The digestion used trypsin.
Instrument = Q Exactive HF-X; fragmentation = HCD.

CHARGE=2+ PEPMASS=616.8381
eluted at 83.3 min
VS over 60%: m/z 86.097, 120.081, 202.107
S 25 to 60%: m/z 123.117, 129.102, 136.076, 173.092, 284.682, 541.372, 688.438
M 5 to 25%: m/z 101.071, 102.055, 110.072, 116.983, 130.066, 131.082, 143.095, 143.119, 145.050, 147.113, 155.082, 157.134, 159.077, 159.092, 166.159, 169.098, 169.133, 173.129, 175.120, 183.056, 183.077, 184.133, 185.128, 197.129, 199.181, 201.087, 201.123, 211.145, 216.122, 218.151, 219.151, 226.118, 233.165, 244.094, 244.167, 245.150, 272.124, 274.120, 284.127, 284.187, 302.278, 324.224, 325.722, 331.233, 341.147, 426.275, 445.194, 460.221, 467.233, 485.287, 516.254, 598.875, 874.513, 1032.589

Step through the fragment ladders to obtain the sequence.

The precursor at m/z 616.8381 with charge 2+ has a neutral mass of 1231.662 Da.

From a start of water plus a proton (19.018), the y ions read from the C-terminal end:
y1 147.113: +128.095 = K
y2 218.151: +71.038 = A
y3 331.233: +113.082 = L/I
y5 541.372: +210.139 = a mass that would fit L/I + P
y6 688.438: +147.066 = F
y7 874.513: +186.075 = W
y9 1032.589: +158.076 = a mass that would fit A + S, or G + T
Delta (MH+ - last y): 200.08 = a mass that would fit A + E

The b ladder begins at 1.007 (a proton) and is read from the N-terminus:
b2 201.087: +200.080 = a mass that would fit A + E
b3 272.124: +71.037 = A

Between the cleavages of b 272.124 and y 874.513, by the precursor mass: 87.04 = S

These steps get as far as [200.080]ASWF[210.139]LAK, leaving the gaps open. Leu and Ile weigh the same, so both are written L.

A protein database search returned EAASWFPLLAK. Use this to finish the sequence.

Gap 200.080 -> EA (200.080)
Gap 210.139 -> PL (210.137)
The peptide's calculated mass is 1231.660 Da.

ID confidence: 99%
Annotated peaks: 147.113 is y1; 218.151 is y2; 331.233 is y3; 541.372 is y5; 688.438 is y6; 874.513 is y7; 1032.589 is y9; 201.087 is b2; 272.124 is b3; 129.102 is y1-H2O; 201.123 is y2-NH3; 183.077 is b2-H2O; 341.147 is b4-H2O; 102.055 is a1; 173.092 is a2; 86.097 is imm(L/I); 120.081 is imm(F); 159.092 is imm(W)